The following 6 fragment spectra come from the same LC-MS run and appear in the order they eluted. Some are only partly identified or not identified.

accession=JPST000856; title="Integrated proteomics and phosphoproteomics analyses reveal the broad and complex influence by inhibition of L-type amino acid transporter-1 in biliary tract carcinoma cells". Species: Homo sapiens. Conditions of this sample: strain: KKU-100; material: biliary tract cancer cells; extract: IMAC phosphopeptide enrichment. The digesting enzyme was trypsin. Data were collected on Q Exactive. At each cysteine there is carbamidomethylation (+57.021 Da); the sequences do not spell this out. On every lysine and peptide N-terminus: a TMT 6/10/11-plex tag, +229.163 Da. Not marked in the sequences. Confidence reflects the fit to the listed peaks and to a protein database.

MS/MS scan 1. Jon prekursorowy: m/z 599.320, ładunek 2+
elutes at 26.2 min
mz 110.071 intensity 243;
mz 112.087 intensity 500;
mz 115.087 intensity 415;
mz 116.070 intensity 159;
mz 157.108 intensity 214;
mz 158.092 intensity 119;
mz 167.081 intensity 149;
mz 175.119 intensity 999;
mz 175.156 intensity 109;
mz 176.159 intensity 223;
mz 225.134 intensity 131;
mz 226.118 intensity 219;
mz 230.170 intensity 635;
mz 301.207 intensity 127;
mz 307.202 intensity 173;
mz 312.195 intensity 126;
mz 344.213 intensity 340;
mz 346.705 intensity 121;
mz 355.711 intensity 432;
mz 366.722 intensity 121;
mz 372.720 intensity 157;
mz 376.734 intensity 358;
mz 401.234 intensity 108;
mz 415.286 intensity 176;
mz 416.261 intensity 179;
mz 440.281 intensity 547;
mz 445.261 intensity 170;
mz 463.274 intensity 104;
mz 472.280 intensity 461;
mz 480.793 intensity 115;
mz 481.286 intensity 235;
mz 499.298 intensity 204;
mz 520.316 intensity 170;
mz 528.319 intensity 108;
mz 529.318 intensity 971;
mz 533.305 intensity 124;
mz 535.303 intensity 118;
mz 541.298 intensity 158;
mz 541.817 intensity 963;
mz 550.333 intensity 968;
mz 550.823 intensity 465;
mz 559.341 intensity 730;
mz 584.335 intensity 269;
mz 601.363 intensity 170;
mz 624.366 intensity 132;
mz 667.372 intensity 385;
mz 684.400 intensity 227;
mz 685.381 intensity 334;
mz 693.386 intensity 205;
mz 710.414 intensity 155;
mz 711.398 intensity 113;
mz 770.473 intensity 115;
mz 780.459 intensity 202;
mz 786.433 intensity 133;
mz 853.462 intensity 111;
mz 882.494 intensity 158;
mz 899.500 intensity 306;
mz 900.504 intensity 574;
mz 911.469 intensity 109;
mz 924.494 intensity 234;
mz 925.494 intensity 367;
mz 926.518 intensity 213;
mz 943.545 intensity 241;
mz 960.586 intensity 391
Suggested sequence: NTRT[Phospho]IQR
Estimated confidence: firm, 99%
Next best: none
Explained intensity: 28% | Cleavages seen: 5 of 6 | Protein match: STE20-like serine/threonine-protein kinase (SLK, Q9H2G2) | Taxon: Homo sapiens | Order taken from the database: I5-Q6
Peak identities: y1 (175.12); y3 (416.26); b1 (344.21); b2 (445.26); b3 (601.36); y1-H2O (157.11); y1-NH3 (158.09); y4-H3PO4 (499.30); b3-NH3 (584.34); b4-H3PO4 (684.40); b6-H3PO4^2 (463.27); parent-H3PO4^2 (550.33); Imm-R-NH3 (112.09); tag ion (230.17)

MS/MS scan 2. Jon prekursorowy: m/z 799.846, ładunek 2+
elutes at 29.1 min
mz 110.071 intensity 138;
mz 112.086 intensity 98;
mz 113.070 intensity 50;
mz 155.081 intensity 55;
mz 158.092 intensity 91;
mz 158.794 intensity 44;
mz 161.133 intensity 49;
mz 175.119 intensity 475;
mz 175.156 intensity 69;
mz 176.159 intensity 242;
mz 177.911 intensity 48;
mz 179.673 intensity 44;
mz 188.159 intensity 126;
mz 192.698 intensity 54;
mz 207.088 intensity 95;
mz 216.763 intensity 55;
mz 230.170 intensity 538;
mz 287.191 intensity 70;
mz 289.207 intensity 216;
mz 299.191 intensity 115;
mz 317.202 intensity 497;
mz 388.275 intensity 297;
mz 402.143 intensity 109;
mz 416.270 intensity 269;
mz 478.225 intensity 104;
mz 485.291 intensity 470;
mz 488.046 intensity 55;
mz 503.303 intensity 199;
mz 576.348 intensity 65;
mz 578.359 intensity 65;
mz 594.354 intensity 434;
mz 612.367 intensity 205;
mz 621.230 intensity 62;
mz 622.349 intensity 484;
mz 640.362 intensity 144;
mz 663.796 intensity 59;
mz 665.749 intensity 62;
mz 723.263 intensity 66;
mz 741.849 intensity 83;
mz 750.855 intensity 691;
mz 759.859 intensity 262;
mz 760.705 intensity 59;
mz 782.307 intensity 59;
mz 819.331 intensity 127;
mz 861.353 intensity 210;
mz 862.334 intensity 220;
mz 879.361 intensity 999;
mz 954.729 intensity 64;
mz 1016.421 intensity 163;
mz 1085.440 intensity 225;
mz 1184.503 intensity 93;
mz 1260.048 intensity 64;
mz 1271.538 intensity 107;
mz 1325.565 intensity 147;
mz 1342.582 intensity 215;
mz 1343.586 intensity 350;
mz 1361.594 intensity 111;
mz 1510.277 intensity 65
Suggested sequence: SVS[Phospho]HPGSCSSER
Estimated confidence: firm, 99%
Next best: none
Explained intensity: 62% | Cleavages seen: 7 of 11 | Protein match: Pleckstrin homology domain-containing family A member 3 (PLEKHA3, Q9HB20) | Taxon: Homo sapiens | Order taken from the database: G6-C8, S9-E11
Peak identities: y1 (175.12); y4 (478.23); y7 (782.31); y8 (879.36); y9 (1016.42); b1 (317.20); b2 (416.27); y1-NH3 (158.09); y5-NH3 (621.23); y8-H2O (861.35); y8-NH3 (862.33); y10-H3PO4 (1085.44); y11-H3PO4 (1184.50); b3-H3PO4 (485.29); b4-H3PO4 (622.35); b11-H3PO4^2 (663.80); a1 (289.21); a2 (388.28); parent-H3PO4^2 (750.86); int. PG (155.08); int. PGSC (402.14); Imm-H (110.07); Imm-R-NH3 (112.09); tag ion (230.17)

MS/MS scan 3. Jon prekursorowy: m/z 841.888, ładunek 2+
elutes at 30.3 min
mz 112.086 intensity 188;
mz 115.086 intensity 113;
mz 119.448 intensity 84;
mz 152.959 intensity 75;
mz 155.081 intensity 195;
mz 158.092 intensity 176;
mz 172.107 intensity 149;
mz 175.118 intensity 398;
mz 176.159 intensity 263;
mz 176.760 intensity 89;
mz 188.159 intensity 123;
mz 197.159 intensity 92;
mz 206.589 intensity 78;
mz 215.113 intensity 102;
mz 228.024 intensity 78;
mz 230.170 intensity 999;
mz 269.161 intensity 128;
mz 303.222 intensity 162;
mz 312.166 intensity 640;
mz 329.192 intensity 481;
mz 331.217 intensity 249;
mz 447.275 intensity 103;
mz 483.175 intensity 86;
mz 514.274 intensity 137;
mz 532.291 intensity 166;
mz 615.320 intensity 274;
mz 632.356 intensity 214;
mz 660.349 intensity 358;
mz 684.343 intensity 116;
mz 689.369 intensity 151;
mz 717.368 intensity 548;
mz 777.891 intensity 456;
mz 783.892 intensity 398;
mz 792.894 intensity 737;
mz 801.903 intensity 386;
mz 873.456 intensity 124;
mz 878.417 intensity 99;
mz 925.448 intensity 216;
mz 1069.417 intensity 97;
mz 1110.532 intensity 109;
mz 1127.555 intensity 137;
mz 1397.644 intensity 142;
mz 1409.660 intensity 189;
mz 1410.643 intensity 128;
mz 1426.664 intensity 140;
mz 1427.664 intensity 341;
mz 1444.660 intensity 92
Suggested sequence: TGSGQGPSS[Phospho]TGQPGR
Estimated confidence: fair, 80%
Next best: TGSGQGPS[Phospho]STGQPGR - speculative, 15%; TGSGQGPSST[Phospho]GQPGR - speculative, 5%
Protein match: Protein AHNAK2 (AHNAK2, Q8IVF2) | Taxon: Homo sapiens
Peak identities for the leading candidate: y1 (175.12); y3 (329.19); y5 (514.27); y6 (615.32); b1 (331.22); b4 (532.29); b5 (660.35); b6 (717.37); y1-NH3 (158.09); y2-NH3 (215.11); y3-NH3 (312.17); y7-H3PO4 (684.34); y10-H3PO4 (925.45); y12-H3PO4 (1110.53); a1 (303.22); a3 (447.28); a5 (632.36); parent-H3PO4^2 (792.89); int. GP (155.08); Imm-R-NH3 (112.09); tag ion (230.17)

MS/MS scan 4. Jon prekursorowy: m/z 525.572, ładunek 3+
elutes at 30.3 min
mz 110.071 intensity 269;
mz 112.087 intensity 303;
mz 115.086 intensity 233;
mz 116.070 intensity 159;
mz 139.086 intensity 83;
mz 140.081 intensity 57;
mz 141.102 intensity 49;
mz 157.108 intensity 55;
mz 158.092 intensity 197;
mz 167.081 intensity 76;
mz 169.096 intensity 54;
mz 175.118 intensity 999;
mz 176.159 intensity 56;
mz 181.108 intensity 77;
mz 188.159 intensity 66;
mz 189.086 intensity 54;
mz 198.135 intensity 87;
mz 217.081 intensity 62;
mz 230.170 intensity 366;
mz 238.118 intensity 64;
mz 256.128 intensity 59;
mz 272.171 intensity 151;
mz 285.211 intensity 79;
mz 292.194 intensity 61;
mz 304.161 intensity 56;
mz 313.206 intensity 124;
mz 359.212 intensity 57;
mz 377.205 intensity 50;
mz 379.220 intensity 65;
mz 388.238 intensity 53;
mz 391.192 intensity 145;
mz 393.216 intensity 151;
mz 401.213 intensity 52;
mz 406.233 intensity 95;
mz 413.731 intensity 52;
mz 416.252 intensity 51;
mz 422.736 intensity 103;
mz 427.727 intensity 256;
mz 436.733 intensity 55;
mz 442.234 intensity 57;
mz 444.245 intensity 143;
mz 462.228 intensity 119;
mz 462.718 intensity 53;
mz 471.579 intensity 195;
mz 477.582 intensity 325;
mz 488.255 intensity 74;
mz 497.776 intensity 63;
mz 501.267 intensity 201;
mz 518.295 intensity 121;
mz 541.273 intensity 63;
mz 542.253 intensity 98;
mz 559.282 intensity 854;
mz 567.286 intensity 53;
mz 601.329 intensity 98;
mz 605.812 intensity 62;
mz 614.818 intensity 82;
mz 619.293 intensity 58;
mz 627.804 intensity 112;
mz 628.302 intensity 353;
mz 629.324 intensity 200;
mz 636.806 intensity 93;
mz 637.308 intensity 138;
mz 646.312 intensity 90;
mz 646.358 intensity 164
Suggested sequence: M[Oxidation]MGQRS[Phospho]PASER
Estimated confidence: good, 95%
Next best: none
Explained intensity: 48% | Cleavages seen: 6 of 10 | Protein match: Synaptopodin (SYNPO, Q8N3V7) | Taxon: Homo sapiens | Order taken from the database: M2-S6
Peak identities: y1 (175.12); y2 (304.16); y3 (391.19); y4 (462.23); y5 (559.28); b1 (377.21); y1-H2O (157.11); y1-NH3 (158.09); y5-H2O (541.27); y5-NH3 (542.25); y6-H3PO4 (628.30); b2-CH4SO (444.25); b3-CH4SO (501.27); b4-CH4SO (629.32); int. PAS-H2O (238.12); int. PAS (256.13); Imm-R-NH3 (112.09); tag ion (230.17)

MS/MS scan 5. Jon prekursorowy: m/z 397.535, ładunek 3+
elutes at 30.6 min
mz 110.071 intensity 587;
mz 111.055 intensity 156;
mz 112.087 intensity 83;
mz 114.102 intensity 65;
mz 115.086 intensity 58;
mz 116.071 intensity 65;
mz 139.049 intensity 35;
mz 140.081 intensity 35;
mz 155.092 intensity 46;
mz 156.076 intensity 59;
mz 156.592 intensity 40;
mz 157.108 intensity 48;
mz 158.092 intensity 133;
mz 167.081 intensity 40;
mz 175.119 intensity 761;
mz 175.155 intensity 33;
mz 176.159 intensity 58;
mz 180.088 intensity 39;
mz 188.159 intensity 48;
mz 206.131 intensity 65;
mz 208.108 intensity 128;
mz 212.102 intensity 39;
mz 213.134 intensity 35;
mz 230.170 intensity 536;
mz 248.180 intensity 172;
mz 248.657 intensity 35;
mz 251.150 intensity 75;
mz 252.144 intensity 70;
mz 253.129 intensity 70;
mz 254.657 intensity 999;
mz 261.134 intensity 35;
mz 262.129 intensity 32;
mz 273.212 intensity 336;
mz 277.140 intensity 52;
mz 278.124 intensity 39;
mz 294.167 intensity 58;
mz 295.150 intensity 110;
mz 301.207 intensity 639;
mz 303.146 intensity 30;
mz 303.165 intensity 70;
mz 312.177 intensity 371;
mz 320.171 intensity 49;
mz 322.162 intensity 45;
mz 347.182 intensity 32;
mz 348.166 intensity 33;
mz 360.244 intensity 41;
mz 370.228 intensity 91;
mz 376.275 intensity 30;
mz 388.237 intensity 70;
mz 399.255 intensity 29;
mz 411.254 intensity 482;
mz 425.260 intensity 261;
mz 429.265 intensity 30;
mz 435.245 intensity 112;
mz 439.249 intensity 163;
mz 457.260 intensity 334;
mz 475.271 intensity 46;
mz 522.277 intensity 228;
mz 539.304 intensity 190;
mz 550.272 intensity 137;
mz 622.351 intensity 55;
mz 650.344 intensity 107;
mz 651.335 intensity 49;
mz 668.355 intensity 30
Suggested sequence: ASS[Phospho]PNLHR
Estimated confidence: good, 95%
Next best: none
Explained intensity: 56% | Cleavages seen: 6 of 7 | Protein match: Serine/threonine-protein kinase Nek3 (NEK3, P51956) | Taxon: Homo sapiens | Order taken from the database: S3-P4
Peak identities: y1 (175.12); y2 (312.18); y2^2 (156.59); y3 (425.26); y3^2 (213.13); y4 (539.30); b1 (301.21); b2 (388.24); y1-H2O (157.11); y1-NH3 (158.09); y2-H2O (294.17); y2-NH3 (295.15); y4-NH3 (522.28); b2-H2O (370.23); b3-H3PO4 (457.26); b5-H3PO4 (668.36); a1 (273.21); a2 (360.24); int. PN (212.10); int. LH (251.15); Imm-H (110.07); Imm-R-NH3 (112.09); tag ion (230.17)

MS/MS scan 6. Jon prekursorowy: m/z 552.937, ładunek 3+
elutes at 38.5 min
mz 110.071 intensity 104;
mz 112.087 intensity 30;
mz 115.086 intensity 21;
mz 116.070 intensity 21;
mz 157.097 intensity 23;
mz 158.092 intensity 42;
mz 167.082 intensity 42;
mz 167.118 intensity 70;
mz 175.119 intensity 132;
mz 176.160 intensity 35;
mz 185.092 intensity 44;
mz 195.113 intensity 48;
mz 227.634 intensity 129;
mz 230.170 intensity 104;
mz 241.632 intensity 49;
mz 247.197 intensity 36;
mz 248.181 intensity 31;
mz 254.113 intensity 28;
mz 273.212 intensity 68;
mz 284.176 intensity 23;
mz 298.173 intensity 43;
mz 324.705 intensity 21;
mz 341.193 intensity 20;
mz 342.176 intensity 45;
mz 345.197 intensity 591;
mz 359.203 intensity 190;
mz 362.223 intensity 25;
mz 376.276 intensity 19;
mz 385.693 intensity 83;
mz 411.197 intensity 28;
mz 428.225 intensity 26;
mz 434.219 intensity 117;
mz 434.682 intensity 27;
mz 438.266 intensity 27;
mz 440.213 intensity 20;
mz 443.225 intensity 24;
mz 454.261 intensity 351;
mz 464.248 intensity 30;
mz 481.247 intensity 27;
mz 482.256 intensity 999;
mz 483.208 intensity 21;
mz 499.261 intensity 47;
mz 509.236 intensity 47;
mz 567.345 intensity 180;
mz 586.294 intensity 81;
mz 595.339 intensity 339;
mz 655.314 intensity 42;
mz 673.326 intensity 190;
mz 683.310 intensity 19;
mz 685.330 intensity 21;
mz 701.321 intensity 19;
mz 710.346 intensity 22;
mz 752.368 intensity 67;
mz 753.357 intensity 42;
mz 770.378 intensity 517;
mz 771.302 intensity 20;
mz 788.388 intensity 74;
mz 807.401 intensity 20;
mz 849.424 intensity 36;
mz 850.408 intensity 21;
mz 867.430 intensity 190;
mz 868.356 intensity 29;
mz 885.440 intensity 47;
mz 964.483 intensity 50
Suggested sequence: DHLPPPSSAS[Phospho]PSR
Estimated confidence: firm, 98%
Next best: none
Explained intensity: 82% | Cleavages seen: 8 of 12 | Protein match: UV-stimulated scaffold protein A (UVSSA, Q2YD98) | Taxon: Homo sapiens | Order taken from the database: S7-S10, P11-S12
Peak identities: y1 (175.12); y3 (359.20); y7 (771.30); y8 (868.36); y8^2 (434.68); y9^2 (483.21); b1 (345.20); b2 (482.26); b2^2 (241.63); b3 (595.34); b3^2 (298.17); y1-NH3 (158.09); y3-H2O (341.19); y3-NH3 (342.18); y4-H3PO4 (428.23); y5-H3PO4 (499.26); y6-H3PO4 (586.29); y7-H3PO4 (673.33); y8-H3PO4 (770.38); y8-H3PO4^2 (385.69); y9-H3PO4 (867.43); y9-H3PO4^2 (434.22); y10-H3PO4 (964.48); b2-H2O (464.25); a2 (454.26); a3 (567.35); int. PS-CO (157.10); int. PS-H2O (167.08); int. PP-CO (167.12); int. PS (185.09); int. PP (195.11); int. PPSSA (440.21); Imm-H (110.07); Imm-R-NH3 (112.09); tag ion (230.17)